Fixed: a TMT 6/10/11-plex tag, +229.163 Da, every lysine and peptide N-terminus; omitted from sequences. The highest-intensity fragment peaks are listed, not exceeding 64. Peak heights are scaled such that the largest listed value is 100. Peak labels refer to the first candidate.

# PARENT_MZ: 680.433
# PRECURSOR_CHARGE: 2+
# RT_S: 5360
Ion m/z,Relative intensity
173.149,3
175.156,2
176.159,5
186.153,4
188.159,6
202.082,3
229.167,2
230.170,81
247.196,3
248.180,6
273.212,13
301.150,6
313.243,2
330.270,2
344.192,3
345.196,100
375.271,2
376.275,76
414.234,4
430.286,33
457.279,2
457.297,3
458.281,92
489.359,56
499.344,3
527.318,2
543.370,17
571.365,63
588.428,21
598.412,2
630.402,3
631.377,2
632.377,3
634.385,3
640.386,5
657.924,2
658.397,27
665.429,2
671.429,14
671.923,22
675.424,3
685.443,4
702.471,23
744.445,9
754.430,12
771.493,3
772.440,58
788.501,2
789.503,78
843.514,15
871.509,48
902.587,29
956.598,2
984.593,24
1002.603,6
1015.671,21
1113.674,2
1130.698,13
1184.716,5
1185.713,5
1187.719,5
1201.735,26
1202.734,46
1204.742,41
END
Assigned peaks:
y1	376.28
y2	489.36
y3	588.43
y4	702.47
y5	789.50
y6	902.59
y7	1015.67
b1	345.20
b2	458.28
b3	571.37
b4	658.40
b5	772.44
b6	871.51
b7	984.59
y4-NH3	685.44
y5-H2O	771.49
b4-H2O	640.39
b5-H2O	754.43
a2	430.29
a3	543.37
a4	630.40
a5	744.45
a6	843.51
a7	956.60
precursor-H2O++	671.43
precursor-NH3++	671.92
int SN	202.08
int SNV	301.15
int ISNV	414.23
intact tag	230.17
Sequences that fit: {"DLISNVLK": "99%"}
Chemical formula: C56[13C]8H112N12[15N]2O17
Share of listed intensity explained: 81%
Bonds covered: 7 of 7
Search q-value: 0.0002
Measured neutral mass: 1358.851 Da

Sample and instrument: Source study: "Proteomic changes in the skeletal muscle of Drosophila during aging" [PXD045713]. In terms of species, the sample is from Drosophila melanogaster. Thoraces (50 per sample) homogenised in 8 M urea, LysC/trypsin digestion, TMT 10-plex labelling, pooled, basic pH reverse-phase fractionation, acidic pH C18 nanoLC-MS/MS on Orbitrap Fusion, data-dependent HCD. The protease used was trypsin. Spectra were recorded on Orbitrap Fusion using HCD fragmentation.